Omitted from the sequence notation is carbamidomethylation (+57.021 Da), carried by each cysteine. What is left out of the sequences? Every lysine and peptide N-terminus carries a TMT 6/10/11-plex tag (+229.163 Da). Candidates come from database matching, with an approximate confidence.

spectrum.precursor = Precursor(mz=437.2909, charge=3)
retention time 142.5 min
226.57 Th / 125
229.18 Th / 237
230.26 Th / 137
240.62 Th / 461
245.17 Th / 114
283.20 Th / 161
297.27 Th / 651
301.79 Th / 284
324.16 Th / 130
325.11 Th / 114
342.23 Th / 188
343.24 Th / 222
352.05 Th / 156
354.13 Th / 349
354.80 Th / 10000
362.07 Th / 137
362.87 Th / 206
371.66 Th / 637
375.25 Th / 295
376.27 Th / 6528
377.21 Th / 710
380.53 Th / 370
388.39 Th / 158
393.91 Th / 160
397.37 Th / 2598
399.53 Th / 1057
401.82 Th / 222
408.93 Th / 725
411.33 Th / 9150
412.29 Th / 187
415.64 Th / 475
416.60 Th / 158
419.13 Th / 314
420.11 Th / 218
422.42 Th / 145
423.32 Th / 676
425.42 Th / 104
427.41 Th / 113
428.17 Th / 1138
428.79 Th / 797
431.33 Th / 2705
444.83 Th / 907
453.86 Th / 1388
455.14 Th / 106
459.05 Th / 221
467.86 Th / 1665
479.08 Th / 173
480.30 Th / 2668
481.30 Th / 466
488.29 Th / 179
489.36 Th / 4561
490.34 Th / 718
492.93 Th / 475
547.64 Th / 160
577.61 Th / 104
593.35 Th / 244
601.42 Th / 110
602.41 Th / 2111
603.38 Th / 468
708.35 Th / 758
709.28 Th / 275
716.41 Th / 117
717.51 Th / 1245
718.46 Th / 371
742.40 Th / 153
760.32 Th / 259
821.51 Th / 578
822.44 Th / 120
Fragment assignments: {"y1 +K": 376.27, "y2 +I": 489.36, "y3 +L": 602.41, "y4 +D": 717.51, "b2 +HI": 480.30, "b2²⁺": 240.62, "b3 +L": 593.35, "b3²⁺": 297.27, "b4 +D": 708.35, "b4²⁺": 354.80, "b5 +L": 821.51, "b5²⁺": 411.33, "b6²⁺ +I": 467.86, "precursor-H2O³⁺": 431.33, "y1+i": 377.21, "b2+i": 481.30, "y2+i": 490.34, "y3+i": 603.38, "b4+i": 709.28, "y4+i": 718.46, "b5+i": 822.44}
Proposed sequence: HILDLIK
Confidence: about even
Alternative assignments: HLLDLLK - about even

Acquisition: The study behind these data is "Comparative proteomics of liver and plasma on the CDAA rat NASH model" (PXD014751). organism=Rattus norvegicus. The sample: strain: Han Wistar (RjHan:WI); time: 12 weeks on diet; diet: CDAA and CSAA animals mixed in one TMT plex. The proteins had been digested by trypsin. Setup: Orbitrap Fusion Lumos, CID. Fragment masses are of low resolution, good to about 0.5 m/z.